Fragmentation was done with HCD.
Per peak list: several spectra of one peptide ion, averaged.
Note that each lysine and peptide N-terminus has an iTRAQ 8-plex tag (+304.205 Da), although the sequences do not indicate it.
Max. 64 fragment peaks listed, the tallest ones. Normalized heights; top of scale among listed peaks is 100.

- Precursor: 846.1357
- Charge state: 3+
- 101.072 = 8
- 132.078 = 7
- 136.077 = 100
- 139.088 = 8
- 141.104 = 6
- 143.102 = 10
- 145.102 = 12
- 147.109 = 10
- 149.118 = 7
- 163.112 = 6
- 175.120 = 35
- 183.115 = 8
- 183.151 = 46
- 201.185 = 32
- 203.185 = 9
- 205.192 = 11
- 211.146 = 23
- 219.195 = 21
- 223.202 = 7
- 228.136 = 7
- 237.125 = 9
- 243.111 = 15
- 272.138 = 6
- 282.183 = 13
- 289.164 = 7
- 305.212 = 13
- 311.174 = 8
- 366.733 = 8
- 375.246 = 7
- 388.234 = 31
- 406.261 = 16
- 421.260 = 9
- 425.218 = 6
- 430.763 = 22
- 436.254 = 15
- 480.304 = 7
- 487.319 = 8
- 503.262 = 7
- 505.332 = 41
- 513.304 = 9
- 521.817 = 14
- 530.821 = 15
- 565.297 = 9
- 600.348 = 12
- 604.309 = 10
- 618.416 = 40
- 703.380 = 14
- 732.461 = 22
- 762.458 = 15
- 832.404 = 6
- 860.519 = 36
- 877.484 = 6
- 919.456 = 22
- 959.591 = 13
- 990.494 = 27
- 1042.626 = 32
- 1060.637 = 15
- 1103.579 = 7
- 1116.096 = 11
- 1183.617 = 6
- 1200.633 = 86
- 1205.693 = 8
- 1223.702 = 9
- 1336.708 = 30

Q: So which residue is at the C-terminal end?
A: Arginine, written R.

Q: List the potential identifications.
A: TVINQVTYLPIASEVTDVNR
Match confidence: firm

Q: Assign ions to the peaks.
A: y1 175.120, y2 289.164, y3 388.234, y4 503.262, y5 604.309, y6 703.380, y8 919.456, y9 990.494, y10 1103.579, y11 1200.633, b1 406.261, b2 505.332, b3 618.416, b4 732.461, b5 860.519, b6 959.591, b7 1060.637, b8 1223.702, y2-NH3 272.138, b2-H2O 487.319, b7-H2O 1042.626, b8-H2O 1205.693, LP-CO internal 183.151, LP internal 211.146, IN internal 228.136, NQ internal 243.111, PIA internal 282.183, immonium Q 101.072, immonium Y 136.077, whole tag 305.212